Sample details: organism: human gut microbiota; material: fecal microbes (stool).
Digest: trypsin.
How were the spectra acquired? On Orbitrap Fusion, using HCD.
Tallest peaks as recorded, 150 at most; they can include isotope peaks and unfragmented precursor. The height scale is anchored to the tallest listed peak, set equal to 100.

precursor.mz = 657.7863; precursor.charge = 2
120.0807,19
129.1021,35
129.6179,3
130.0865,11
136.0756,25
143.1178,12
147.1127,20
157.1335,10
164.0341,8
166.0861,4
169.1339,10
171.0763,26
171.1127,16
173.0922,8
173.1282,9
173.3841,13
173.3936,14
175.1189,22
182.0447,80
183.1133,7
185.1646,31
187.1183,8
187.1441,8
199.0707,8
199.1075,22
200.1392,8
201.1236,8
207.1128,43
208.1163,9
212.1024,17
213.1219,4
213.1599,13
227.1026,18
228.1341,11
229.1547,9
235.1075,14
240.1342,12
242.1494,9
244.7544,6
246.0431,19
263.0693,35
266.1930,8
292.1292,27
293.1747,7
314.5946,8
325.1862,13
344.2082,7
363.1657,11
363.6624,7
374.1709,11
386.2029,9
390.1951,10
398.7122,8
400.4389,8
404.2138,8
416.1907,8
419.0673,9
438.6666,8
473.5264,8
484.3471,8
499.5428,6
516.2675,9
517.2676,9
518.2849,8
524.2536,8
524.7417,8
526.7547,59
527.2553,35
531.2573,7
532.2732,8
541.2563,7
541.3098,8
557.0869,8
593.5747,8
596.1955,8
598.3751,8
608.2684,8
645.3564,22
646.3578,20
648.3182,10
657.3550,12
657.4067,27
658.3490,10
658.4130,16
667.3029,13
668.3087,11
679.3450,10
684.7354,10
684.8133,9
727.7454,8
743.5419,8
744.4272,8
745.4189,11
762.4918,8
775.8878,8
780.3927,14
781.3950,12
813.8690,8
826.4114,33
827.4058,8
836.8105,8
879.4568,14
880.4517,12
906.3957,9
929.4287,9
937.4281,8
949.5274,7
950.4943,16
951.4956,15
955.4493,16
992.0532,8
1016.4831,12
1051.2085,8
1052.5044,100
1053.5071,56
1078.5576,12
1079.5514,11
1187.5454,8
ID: DM(+15.99)PEFFQQEK (99%)
Chemical formula: C58H83N13O20S
Calculated mass: 1313.5598 Da
Matched intensity: 28%
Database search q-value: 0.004
Neutral mass: 1313.558 Da
Interpreted peaks:
120.0807: immonium F
129.1021: y1-H2O
130.0865: y1-NH3
147.1127: y1
199.0707: b2-CH4SO
263.0693: b2
374.1709: int(PEF)
386.2029: y3-H2O
404.2138: y3
526.7547: y8++
527.2553: y8++ M+1
532.2732: y4
679.3450: y5
826.4114: y6
955.4493: y7
1052.5044: y8
1053.5071: y8 M+1